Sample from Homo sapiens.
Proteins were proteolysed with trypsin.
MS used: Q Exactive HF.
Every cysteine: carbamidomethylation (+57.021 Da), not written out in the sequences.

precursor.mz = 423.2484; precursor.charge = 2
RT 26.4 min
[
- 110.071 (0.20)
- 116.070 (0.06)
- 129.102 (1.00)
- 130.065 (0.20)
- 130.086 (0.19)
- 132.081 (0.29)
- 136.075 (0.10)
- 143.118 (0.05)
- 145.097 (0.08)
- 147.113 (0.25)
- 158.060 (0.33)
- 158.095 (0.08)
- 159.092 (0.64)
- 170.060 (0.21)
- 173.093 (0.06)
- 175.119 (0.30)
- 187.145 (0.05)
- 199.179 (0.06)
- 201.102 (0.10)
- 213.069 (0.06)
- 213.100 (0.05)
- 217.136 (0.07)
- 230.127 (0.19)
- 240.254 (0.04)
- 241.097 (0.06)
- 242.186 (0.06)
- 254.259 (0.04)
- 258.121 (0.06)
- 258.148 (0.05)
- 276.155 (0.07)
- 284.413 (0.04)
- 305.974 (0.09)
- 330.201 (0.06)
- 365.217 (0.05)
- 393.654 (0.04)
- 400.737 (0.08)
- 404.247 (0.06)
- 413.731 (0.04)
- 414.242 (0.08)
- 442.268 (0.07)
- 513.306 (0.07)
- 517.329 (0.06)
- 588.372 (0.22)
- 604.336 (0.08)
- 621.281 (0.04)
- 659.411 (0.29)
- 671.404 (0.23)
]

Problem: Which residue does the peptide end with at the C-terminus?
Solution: Lysine, K.

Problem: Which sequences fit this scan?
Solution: WAALKEK
Confidence in the match: 99%

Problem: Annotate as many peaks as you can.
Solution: {"y1-H2O": 129.10, "y1-NH3": 130.09, "y1": 147.11, "immonium W": 159.09, "a2": 230.13, "b2": 258.12, "y2-H2O": 258.15, "y2": 276.16, "y3": 404.25, "parent-H2O++": 414.24, "internal ALKE": 442.27, "y4": 517.33, "y5": 588.37, "y6": 659.41}